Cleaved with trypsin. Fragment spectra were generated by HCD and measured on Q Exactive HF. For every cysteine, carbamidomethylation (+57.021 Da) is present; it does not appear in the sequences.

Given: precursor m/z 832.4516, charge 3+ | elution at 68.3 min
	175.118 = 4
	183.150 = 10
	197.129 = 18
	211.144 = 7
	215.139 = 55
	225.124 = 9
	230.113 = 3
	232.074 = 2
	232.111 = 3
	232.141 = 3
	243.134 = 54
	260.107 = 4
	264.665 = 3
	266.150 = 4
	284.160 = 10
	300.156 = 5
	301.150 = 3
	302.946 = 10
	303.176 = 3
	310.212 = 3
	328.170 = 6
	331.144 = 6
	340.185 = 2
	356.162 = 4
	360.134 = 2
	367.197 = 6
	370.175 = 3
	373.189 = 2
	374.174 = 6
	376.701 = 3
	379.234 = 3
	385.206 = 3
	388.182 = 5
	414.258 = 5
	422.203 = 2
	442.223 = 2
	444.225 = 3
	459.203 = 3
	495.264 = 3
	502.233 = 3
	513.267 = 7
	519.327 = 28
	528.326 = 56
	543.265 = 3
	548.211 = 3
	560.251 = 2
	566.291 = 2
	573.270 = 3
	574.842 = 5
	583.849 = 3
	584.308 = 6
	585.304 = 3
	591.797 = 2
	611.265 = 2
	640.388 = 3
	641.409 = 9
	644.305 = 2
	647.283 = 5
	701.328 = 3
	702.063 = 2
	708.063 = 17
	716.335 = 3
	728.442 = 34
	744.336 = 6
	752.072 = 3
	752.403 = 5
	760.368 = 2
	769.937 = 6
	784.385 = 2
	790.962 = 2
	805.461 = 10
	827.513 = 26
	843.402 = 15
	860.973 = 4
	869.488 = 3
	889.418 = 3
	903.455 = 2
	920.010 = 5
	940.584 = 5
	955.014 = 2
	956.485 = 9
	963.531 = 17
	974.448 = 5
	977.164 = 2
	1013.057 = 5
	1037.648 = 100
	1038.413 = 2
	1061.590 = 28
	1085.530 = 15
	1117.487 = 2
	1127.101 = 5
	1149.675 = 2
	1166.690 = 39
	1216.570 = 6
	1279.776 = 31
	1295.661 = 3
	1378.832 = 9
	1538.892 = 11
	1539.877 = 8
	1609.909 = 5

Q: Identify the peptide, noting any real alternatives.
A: EIMPVSTQACVIEPIVSIPKAGR (prob. 99%)

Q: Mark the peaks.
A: 175.118 = y1, 183.150 = internal PI-CO, 197.129 = internal PV, 211.144 = internal PI, 215.139 = a2, 225.124 = b2-H2O, 230.113 = internal TQ, 232.074 = internal AC, 232.111 = internal CV-CO, 232.141 = y2, 243.134 = b2, 260.107 = internal CV, 264.665 = y5++, 266.150 = internal PVS-H2O, 284.160 = internal PVS, 301.150 = internal TQA, 303.176 = y3, 310.212 = internal PIV, 328.170 = internal MPV, 331.144 = internal ACV, 340.185 = internal IEP, 356.162 = b3-H2O, 360.134 = internal QAC, 373.189 = internal CVI, 374.174 = b3, 385.206 = internal PVST, 388.182 = internal STQA, 414.258 = y8++, 444.225 = internal ACVI, 459.203 = internal QACV, 502.233 = internal CVIE, 513.267 = internal PVSTQ, 519.327 = y10++, 528.326 = y5, 574.842 = y11-H2O++, 583.849 = y11++, 584.308 = internal PVSTQA, 640.388 = y12++, 641.409 = y6, 708.063 = y20+++, 728.442 = y7, 769.937 = y14++, 805.461 = y15++, 827.513 = y8, 860.973 = y16-NH3++, 869.488 = y16++, 920.010 = y17++, 940.584 = y9, 955.014 = y18-NH3++, 963.531 = y18++, 1013.057 = y19++, 1037.648 = y10, 1061.590 = y20++, 1117.487 = b10, 1127.101 = y21++, 1149.675 = y11-NH3, 1166.690 = y11, 1216.570 = b11, 1279.776 = y12, 1378.832 = y13, 1538.892 = y14, 1609.909 = y15